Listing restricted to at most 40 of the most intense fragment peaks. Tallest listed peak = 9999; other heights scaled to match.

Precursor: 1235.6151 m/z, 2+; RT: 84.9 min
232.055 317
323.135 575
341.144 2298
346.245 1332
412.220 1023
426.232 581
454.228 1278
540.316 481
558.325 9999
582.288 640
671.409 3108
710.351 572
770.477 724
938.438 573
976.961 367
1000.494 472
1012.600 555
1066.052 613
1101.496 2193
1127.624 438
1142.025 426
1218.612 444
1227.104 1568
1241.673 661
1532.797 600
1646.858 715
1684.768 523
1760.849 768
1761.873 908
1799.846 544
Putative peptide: (pyro)-QTQLQQNNYQNDELVIPDAKK, 0.99
Modified residues: cyclisation to pyroglutamate on the N-terminus
Chemical formula: C106H168N30O38
Calculated mass: 2469.2136 Da
Explained intensity: 90%
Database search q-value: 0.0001
Organism: Saccharomyces cerevisiae
Observed mass: 2469.216 Da
Order not shown by the fragments: Q1-Q3, E13-L14, P17-D18, A19-K21
Interpreted peaks:
- 323.135: b3-H2O+
- 341.144: b3+
- 346.245: y3+
- 412.220: internal PDAK
- 426.232: a4+
- 454.228: b4+
- 540.316: y5-H2O+
- 558.325: y5+
- 582.288: b5+
- 671.409: y6+
- 710.351: b6+
- 770.477: y7+
- 938.438: b8+
- 1000.494: y17-NH3++
- 1012.600: y9+
- 1101.496: b9+
- 1127.624: y10+
- 1227.104: parent-NH3++
- 1241.673: y11+
- 1532.797: y13+
- 1646.858: y14+
- 1760.849: y15+
- 1799.846: b15+

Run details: The biological source of the sample is Saccharomyces cerevisiae. The proteins were cleaved with trypsin. MS instrument: Q Exactive | fragmentation: HCD.